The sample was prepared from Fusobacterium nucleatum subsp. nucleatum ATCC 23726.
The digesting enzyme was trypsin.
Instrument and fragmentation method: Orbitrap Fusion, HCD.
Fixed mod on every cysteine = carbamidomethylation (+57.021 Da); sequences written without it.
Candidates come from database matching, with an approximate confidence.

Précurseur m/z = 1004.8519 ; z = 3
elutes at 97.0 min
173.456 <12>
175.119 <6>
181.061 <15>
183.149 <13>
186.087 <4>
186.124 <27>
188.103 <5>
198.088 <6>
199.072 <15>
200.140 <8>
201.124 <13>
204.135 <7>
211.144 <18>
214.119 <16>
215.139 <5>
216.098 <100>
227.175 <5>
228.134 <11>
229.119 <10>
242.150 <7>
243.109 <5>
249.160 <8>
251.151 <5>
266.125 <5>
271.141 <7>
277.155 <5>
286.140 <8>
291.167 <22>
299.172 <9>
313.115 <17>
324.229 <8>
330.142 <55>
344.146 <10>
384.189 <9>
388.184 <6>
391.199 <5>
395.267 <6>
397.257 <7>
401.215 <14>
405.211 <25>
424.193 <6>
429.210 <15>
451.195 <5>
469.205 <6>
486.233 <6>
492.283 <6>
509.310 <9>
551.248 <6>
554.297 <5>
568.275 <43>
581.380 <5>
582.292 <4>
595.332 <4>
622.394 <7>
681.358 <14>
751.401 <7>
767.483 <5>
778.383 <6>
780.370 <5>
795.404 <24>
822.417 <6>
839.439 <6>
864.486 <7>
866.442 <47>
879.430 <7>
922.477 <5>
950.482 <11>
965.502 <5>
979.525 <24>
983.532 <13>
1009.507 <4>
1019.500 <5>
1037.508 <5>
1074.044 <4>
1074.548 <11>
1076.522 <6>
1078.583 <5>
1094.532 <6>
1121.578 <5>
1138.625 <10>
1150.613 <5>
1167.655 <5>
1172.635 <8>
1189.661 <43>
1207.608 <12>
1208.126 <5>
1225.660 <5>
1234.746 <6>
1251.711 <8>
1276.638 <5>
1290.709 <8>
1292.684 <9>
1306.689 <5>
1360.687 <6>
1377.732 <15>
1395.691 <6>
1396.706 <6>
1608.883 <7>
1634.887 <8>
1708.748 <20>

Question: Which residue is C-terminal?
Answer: The residue is lysine (K).

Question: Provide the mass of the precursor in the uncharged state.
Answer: Neutral mass: 3011.534 Da; formula: (m/z − 1.00728) × 3.

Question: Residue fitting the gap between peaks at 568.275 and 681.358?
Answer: The interval measures 113.083 and matches leucine or isoleucine (L/I), residue mass 113.084.

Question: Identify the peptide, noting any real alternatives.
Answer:
1. SQNVGIDLQGTHQGSISTPLIANIYNSGK: 99%

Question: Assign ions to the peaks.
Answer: int(PL-CO) at 183.15, int(QG) at 186.09, y2-H2O at 186.12, a2 at 188.10, b2-H2O at 198.09, b2-NH3 at 199.07, int(NI-CO) at 200.14, int(SI) at 201.12, y2 at 204.14, int(PL) at 211.14, int(NV) at 214.12, b2 at 216.10, int(LI) at 227.18, int(NI) at 228.13, int(ID) at 229.12, int(LQ) at 242.15, int(QN) at 243.11, int(IY-CO) at 249.16, int(HQ) at 266.13, int(NVG) at 271.14, int(IY) at 277.16, int(GID) at 286.14, y3 at 291.17, int(LQG) at 299.17, b3-NH3 at 313.12, int(PLI) at 324.23, b3 at 330.14, y4-NH3 at 388.18, int(NIY) at 391.20, int(PLIA) at 395.27, a4 at 401.22, y4 at 405.21, int(QGTH) at 424.19, b4 at 429.21, b5-NH3 at 469.21, b5 at 486.23, int(PLIAN) at 509.31, y5-NH3 at 551.25, y5 at 568.28, b6-NH3 at 582.29, y11(2+) at 595.33, int(PLIANI) at 622.39, y6 at 681.36, y7-NH3 at 778.38, y7 at 795.40, y8 at 866.44, y9 at 979.53, y11-NH3 at 1172.64, y11 at 1189.66, y12 at 1290.71, y25(2+) at 1292.68, y13 at 1377.73, b27-NH3(2+) at 1396.71, y16 at 1634.89

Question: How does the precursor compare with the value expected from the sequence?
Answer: +0.9 ppm, based on a calculated m/z of 1004.8510.